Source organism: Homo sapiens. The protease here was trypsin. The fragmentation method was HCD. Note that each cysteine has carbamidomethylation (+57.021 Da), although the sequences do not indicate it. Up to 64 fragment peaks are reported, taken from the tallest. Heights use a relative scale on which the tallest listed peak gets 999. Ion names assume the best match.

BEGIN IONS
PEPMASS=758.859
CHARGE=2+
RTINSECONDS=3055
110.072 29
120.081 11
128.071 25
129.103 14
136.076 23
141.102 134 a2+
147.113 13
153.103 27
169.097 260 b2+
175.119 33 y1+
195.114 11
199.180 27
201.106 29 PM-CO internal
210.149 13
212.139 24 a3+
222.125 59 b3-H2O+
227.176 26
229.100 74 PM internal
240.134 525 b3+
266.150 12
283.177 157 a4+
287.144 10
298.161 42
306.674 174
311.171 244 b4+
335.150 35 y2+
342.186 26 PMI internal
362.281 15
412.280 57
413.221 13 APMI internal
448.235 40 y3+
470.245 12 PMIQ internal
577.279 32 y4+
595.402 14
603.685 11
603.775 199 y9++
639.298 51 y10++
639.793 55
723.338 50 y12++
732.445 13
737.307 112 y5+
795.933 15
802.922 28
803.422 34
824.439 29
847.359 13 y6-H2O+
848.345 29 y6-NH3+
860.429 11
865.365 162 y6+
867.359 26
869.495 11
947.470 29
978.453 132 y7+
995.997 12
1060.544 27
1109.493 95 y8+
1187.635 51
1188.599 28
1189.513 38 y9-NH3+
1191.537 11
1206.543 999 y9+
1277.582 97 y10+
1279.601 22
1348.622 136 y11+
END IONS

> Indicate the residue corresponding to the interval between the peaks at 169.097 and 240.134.
Measured gap 71.037 versus residue mass 71.037: a match to alanine (A).

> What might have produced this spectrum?
APAAPMIQCELCR
Est. probability: 0.99

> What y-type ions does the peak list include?
y1, y2, y3, y4, y5, y6, y7, y8, y9, y10, y11 and y12.

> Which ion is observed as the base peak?
The identity of the m/z 1206.543 peak is y9+: the last 9 residues (PMIQCELCR), charge 1+.

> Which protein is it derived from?
Lysine-specific demethylase 5B (KDM5B, Q9UGL1), residues 1184 to 1196.

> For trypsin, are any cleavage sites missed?
Missed sites: 0.